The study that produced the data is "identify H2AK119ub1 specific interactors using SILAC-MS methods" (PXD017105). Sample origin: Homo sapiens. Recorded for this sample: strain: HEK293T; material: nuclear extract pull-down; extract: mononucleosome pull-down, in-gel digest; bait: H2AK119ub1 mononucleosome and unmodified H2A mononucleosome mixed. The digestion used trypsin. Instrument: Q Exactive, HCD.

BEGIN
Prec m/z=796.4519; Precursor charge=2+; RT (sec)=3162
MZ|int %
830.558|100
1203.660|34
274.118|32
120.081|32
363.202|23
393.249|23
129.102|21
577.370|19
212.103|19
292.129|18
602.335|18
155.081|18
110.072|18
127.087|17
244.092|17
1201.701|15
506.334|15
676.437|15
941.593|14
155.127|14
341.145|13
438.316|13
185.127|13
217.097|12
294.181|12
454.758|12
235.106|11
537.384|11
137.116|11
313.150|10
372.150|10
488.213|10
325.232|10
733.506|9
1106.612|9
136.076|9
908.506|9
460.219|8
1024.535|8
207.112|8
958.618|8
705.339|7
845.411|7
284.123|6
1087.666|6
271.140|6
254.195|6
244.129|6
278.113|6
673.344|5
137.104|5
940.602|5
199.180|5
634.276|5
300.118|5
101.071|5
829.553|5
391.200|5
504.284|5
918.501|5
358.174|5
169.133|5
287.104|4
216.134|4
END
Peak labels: 155.127 [y1 +K[+8.0142]]; 254.195 [y2 +V]; 325.232 [y3 +A]; 438.316 [y4 +L]; 537.384 [y5 +V]; 733.506 [y7 +PV]; 830.558 [y8 +P]; 958.618 [y9 +Q]; 1087.666 [y10 +E]; 1201.701 [y11 +N]; 235.106 [b2 +FS]; 292.129 [b3 +G]; 391.200 [b4 +V]; 137.116 [y1-H2O]; 941.593 [y9-NH3]; 217.097 [b2-H2O]; 274.118 [b3-H2O]; 488.213 [b5-NH3]; 207.112 [a2]; 363.202 [a4]; 185.127 [int LA]; 244.092 [int NE]; 244.129 [int SGV]; 271.140 [int GVN]; 294.181 [int PPV]; 358.174 [int SGVN]; 372.150 [int NEQ]; 393.249 [int PPVV]; 506.334 [int PPVVL]; 577.370 [int PPVVLA]; 101.071 [imm Q]; 120.081 [imm F]
Call: FSGVNEQPPVVLAVK[+8.0142]
Confidence: very strong, 99%
Chemical formula: C67[13C]6H118N16[15N]2O21
Calculated mass: 1590.8861 Da
Error: +2.0 ppm
Explained intensity: 61%
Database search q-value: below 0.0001
Source protein: Protein ELYS (AHCTF1, Q8WYP5)
Position in protein: 70-84
Neutral mass: 1590.889 Da
Residues whose order the peaks leave open: F1-S2, P9-V10